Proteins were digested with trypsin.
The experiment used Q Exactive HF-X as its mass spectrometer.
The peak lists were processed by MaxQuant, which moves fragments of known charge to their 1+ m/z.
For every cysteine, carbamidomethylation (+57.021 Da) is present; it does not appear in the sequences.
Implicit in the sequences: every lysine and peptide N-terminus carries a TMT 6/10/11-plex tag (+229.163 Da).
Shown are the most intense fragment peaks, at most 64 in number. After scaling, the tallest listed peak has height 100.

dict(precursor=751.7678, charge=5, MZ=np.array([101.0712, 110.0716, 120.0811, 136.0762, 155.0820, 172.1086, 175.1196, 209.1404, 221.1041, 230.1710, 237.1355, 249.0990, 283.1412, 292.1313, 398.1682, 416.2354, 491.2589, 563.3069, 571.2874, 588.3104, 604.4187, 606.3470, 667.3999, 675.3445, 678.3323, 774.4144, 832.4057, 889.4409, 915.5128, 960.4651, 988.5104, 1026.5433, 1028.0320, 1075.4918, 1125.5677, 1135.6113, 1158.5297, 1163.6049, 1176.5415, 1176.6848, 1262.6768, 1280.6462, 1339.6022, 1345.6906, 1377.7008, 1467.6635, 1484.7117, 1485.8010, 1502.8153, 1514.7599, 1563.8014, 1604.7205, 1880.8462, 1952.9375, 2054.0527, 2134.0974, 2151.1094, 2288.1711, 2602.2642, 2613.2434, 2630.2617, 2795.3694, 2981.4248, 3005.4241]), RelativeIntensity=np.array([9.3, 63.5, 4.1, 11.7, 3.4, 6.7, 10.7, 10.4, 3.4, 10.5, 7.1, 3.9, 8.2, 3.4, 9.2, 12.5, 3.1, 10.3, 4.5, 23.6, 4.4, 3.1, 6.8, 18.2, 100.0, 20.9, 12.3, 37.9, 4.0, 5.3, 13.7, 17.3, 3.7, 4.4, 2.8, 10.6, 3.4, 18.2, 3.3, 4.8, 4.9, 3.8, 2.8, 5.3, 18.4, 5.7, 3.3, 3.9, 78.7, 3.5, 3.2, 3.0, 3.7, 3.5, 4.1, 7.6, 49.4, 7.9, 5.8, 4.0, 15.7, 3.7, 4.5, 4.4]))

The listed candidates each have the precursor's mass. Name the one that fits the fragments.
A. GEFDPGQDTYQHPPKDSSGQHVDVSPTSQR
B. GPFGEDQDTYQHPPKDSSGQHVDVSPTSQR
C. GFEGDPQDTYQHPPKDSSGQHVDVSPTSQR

Selected: A, GEFDPGQDTYQHPPKDSSGQHVDVSPTSQR. Count of matched b and y ions: 25 for A, 22 for B and 23 for C.

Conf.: 99%
Peak assignments: immonium Q (101.0712), immonium H (110.0716), immonium F (120.0811), immonium Y (136.0762), internal-PG (155.0820), y1 (175.1196), internal-HV-CO (209.1404), whole tag (230.1710), internal-HV (237.1355), internal-PGQ (283.1412), internal-YQ (292.1313), internal-DPGQ (398.1682), b2 (416.2354), y4 (491.2589), b3 (563.3069), y5-NH3 (571.2874), y5 (588.3104), internal-PPKD (667.3999), y6 (675.3445), b4 (678.3323), y7 (774.4144), b6 (832.4057), y8 (889.4409), b7 (960.4651), y9 (988.5104), b8 (1075.4918), y10 (1125.5677), b9-H2O (1158.5297), b9 (1176.5415), b10 (1339.6022), b11 (1467.6635), y14 (1484.7117), b12 (1604.7205), y17 (2054.0527), y18-NH3 (2134.0974), y18 (2151.1094), y19 (2288.1711), a20 (2602.2642), b20-NH3 (2613.2434), b20 (2630.2617), y23 (2795.3694), b23 (2981.4248)